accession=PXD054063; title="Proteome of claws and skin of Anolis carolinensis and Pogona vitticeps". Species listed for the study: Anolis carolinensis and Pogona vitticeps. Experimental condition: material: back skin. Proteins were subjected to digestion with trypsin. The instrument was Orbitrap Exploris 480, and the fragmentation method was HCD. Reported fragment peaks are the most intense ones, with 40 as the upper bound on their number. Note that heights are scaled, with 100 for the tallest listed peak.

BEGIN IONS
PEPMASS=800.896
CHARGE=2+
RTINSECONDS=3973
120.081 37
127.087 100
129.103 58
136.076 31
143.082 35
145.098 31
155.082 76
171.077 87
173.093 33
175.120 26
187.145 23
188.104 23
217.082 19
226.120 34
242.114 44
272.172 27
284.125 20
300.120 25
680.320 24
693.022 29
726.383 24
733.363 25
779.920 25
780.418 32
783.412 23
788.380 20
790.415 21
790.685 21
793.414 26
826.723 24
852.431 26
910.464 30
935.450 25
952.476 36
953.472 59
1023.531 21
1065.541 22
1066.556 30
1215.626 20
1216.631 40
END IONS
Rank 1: TASEFITK[Carbamyl]MNYPR
Match confidence: fairly high
Next best: none
Molecular formula: C70H109N19O22S
Explained intensity: 29%
Bond coverage: 5 of 12
Protein: Gelsolin (GSN, A0ABM5F7C1)
Position in protein: 332-344
Protein's organism: Pogona vitticeps
Neutral mass: 1599.777 Da
Assignments: y(1) = 175.120, y(2) = 272.172, y(5) = 680.320, y(7) = 952.476, b(2) = 173.093, y(7)-NH3 = 935.450, b(2)-H2O = 155.082, b(3)-H2O = 242.114, a(2) = 145.098, imm F = 120.081, imm Y = 136.076